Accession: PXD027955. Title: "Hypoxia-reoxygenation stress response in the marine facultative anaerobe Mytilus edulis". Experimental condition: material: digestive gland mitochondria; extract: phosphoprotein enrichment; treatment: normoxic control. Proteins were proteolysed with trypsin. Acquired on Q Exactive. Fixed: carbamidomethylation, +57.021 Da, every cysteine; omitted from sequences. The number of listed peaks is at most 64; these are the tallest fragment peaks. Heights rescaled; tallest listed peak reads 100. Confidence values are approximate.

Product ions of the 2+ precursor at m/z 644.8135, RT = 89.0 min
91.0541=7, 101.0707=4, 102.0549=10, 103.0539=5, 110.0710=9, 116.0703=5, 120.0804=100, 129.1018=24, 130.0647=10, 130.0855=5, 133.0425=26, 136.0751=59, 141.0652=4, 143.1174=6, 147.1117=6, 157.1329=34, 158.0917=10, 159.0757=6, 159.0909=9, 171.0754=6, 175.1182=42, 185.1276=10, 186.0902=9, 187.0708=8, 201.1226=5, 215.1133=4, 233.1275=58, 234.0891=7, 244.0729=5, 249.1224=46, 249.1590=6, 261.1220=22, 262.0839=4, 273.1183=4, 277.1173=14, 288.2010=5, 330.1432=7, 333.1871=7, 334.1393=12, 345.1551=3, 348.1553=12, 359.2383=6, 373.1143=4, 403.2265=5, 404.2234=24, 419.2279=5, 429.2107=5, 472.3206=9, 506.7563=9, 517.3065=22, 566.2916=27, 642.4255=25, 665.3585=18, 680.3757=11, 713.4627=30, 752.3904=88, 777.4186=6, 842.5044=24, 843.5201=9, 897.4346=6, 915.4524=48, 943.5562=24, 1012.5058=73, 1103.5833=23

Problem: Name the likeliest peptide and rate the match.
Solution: FEPYSVYIDR 0.99

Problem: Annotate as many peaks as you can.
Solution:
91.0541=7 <unknown>, 101.0707=4 <unknown>, 102.0549=10 <immonium E>, 103.0539=5 <unknown>, 110.0710=9 <unknown>, 116.0703=5 <unknown>, 120.0804=100 <immonium F>, 129.1018=24 <unknown>, 130.0647=10 <unknown>, 130.0855=5 <unknown>, 133.0425=26 <unknown>, 136.0751=59 <immonium Y>, 141.0652=4 <unknown>, 143.1174=6 <unknown>, 147.1117=6 <unknown>, 157.1329=34 <unknown>, 158.0917=10 <y(1)-NH3>, 159.0757=6 <unknown>, 159.0909=9 <unknown>, 171.0754=6 <unknown>, 175.1182=42 <y(1)>, 185.1276=10 <unknown>, 186.0902=9 <unknown>, 187.0708=8 <unknown>, 201.1226=5 <unknown>, 215.1133=4 <unknown>, 233.1275=58 <internal PY-CO>, 234.0891=7 <unknown>, 244.0729=5 <unknown>, 249.1224=46 <a(2)>, 249.1590=6 <unknown>, 261.1220=22 <internal PY>, 262.0839=4 <unknown>, 273.1183=4 <y(2)-NH3>, 277.1173=14 <b(2)>, 288.2010=5 <unknown>, 330.1432=7 <internal PYS-H2O>, 333.1871=7 <y(5)^2+>, 334.1393=12 <unknown>, 345.1551=3 <unknown>, 348.1553=12 <internal PYS>, 359.2383=6 <unknown>, 373.1143=4 <unknown>, 403.2265=5 <y(3)>, 404.2234=24 <unknown>, 419.2279=5 <unknown>, 429.2107=5 <unknown>, 472.3206=9 <unknown>, 506.7563=9 <y(8)^2+>, 517.3065=22 <unknown>, 566.2916=27 <y(4)>, 642.4255=25 <unknown>, 665.3585=18 <y(5)>, 680.3757=11 <unknown>, 713.4627=30 <unknown>, 752.3904=88 <y(6)>, 777.4186=6 <unknown>, 842.5044=24 <unknown>, 843.5201=9 <unknown>, 897.4346=6 <y(7)-H2O>, 915.4524=48 <y(7)>, 943.5562=24 <unknown>, 1012.5058=73 <y(8)>, 1103.5833=23 <unknown>

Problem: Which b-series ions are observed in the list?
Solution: b2.

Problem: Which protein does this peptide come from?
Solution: G-protein coupled receptors family 1 profile domain-containing protein (MEDL_2221, A0A8S3PSD7), residues 30 to 39; the same sequence is also encoded elsewhere (other genes: 2).

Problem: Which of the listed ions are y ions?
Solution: y1, y3, y4, y5, y6, y7 and y8.

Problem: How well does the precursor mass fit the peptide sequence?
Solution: The calculated m/z equals 644.8141; accordingly, the error equals -0.9 ppm.